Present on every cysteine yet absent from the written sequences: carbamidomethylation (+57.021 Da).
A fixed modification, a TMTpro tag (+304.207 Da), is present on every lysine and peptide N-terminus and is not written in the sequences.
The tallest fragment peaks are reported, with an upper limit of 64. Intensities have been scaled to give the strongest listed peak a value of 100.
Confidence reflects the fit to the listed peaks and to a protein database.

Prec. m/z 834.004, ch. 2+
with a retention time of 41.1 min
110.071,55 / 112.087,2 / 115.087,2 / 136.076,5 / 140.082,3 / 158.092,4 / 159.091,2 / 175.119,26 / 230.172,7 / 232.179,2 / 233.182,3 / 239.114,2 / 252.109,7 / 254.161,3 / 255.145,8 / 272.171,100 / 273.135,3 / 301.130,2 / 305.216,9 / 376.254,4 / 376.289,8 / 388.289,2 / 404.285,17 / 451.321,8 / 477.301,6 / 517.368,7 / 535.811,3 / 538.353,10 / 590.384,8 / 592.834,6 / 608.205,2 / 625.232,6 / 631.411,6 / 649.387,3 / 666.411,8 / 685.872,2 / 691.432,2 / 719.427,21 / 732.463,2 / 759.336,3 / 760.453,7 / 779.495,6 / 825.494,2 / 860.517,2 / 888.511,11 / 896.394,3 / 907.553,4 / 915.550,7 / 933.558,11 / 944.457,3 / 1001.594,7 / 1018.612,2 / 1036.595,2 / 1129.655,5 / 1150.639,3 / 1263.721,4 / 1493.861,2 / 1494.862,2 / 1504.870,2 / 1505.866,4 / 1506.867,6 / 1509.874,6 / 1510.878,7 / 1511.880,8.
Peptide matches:
  VLNEQLQSK [high, 99%]
Chemical formula: C61[13C]14H129N15[15N]4O22; Calculated monoisotopic mass: 1665.9911 Da; Observed mass: 1665.993 Da
Explained peaks:
* 451.321 = y1
* 538.353 = y2
* 666.411 = y3
* 779.495 = y4
* 907.553 = y5
* 1036.595 = y6
* 1150.639 = y7
* 1263.721 = y8
* 404.285 = b1
* 517.368 = b2
* 631.411 = b3
* 760.453 = b4
* 888.511 = b5
* 1001.594 = b6
* 1129.655 = b7
* 649.387 = y3-NH3
* 376.289 = a1
* 732.463 = a4
* 860.517 = a5
* 825.494 = p-NH3^2+
* 305.216 = intact tag

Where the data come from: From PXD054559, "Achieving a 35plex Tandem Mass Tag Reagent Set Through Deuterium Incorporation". Sampled organism(s): Homo sapiens. Experimental condition: material: cells. Enzyme used for proteolysis: trypsin. Fragment ions were generated by HCD.